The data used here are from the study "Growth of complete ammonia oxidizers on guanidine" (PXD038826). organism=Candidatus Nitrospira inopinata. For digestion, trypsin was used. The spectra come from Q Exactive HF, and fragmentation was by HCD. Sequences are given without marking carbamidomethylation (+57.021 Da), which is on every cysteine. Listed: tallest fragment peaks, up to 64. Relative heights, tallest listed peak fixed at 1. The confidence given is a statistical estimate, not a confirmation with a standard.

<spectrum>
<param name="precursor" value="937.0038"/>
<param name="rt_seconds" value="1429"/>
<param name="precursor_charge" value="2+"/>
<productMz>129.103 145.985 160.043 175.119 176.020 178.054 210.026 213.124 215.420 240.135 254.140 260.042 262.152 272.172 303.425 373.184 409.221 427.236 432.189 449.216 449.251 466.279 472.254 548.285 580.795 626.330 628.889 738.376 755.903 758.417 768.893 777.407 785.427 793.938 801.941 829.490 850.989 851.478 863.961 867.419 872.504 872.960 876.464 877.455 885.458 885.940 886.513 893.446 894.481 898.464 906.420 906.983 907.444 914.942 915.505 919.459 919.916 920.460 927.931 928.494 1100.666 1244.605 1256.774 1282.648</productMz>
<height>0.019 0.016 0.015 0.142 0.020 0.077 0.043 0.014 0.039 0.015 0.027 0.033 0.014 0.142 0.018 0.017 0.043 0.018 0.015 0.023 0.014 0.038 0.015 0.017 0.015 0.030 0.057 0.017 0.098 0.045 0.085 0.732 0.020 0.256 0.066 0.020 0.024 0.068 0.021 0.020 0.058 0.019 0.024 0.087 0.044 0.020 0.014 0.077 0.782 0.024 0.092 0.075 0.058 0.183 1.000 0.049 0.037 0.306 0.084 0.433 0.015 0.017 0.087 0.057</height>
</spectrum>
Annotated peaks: y1 at 175.119, y3 at 409.221, y6 at 738.376, y7 at 867.419, y9^2 at 580.795, y13^2 at 793.938, y10-NH3 at 1244.605, y13-NH3^2 at 785.427, precursor-NH3^2 at 928.494
Ranking: {"K(+43.01)DIVLTHRESIEYAR": "doubtful", "(+43.01)-KDIVLTHRESIEYAR": "doubtful"}
The doubt is over which residue is modified.
Observed mass: 1871.993 Da